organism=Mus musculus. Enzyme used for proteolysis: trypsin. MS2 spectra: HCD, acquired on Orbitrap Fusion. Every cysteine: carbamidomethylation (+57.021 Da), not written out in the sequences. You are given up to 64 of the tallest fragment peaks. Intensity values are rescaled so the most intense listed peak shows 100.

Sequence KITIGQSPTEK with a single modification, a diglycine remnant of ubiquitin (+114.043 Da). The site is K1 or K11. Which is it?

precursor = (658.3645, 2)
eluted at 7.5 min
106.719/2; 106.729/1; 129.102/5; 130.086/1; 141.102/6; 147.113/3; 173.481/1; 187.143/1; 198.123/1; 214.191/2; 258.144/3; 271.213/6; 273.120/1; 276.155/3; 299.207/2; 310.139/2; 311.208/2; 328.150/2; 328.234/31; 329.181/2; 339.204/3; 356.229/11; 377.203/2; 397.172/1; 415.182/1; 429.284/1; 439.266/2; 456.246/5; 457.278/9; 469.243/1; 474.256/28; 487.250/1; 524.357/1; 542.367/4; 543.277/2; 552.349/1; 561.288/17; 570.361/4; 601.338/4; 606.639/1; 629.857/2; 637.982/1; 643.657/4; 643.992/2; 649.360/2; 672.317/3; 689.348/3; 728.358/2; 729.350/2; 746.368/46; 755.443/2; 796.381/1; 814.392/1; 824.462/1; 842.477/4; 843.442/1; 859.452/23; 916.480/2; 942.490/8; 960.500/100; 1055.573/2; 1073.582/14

Evidence: y4 at 474.256, y7 at 746.368 and y9 at 960.500. Fits K1. Does not fit K11. The answer is K1, corresponding to K(gg)ITIGQSPTEK.

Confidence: high, 99%
Peak identities: [(129.102, "y1-H2O"), (130.086, "y1-NH3"), (147.113, "y1"), (258.144, "y2-H2O"), (273.120, "int(GQS)"), (276.155, "y2"), (310.139, "int(PTE-H2O)"), (328.150, "int(PTE)"), (328.234, "a2"), (339.204, "b2-NH3"), (356.229, "b2"), (377.203, "y3"), (415.182, "int(SPTE)"), (429.284, "a3"), (439.266, "b3-H2O"), (456.246, "y4-H2O"), (457.278, "b3"), (474.256, "y4"), (542.367, "a4"), (543.277, "y5-H2O"), (552.349, "b4-H2O"), (561.288, "y5"), (570.361, "b4"), (649.360, "prec-H2O 2+"), (672.317, "y6-NH3"), (689.348, "y6"), (728.358, "y7-H2O"), (746.368, "y7"), (755.443, "b6"), (824.462, "b7-H2O"), (842.477, "b7"), (859.452, "y8"), (942.490, "y9-H2O"), (960.500, "y9"), (1055.573, "y10-H2O"), (1073.582, "y10")]